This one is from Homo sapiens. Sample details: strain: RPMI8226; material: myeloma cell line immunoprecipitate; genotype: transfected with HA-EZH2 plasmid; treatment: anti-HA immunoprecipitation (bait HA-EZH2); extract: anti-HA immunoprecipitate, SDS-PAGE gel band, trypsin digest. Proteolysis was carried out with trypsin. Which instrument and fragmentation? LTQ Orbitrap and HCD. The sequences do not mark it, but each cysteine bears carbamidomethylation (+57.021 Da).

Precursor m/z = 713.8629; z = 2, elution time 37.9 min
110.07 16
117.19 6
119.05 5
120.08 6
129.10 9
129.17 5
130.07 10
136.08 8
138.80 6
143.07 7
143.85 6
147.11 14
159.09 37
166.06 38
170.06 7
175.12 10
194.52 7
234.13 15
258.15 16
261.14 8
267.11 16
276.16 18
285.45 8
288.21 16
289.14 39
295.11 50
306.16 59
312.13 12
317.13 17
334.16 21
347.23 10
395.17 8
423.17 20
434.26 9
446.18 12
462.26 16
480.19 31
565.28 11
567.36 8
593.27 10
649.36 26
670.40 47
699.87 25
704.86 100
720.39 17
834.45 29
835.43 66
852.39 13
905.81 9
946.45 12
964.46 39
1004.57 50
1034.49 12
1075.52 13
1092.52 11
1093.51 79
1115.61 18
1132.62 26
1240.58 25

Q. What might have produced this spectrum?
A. (fo)-HEQGLSTALSVEK (prob. 85%); alternatively something unlisted (prob. 15%)

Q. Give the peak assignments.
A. 147.11 = y1; 276.16 = y2; 462.26 = y4; 834.45 = y8; 1004.57 = y10; 1132.62 = y11; 166.06 = b1; 295.11 = b2; 423.17 = b3; 480.19 = b4; 593.27 = b5; 852.39 = b8; 129.10 = y1-H2O; 258.15 = y2-H2O; 1115.61 = y11-NH3; 1034.49 = b10-H2O; 267.11 = a2; 395.17 = a3; 565.28 = a5; 704.86 = parent-H2O++; 110.07 = Imm-H

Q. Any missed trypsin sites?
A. No missed sites.

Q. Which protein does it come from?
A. Splicing factor 45 (RBM17, Q96I25), residues 257 to 269.

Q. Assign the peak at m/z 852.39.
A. Assignment for m/z 852.39: b8, i.e. the first 8 residues (HEQGLSTA), charge 1+.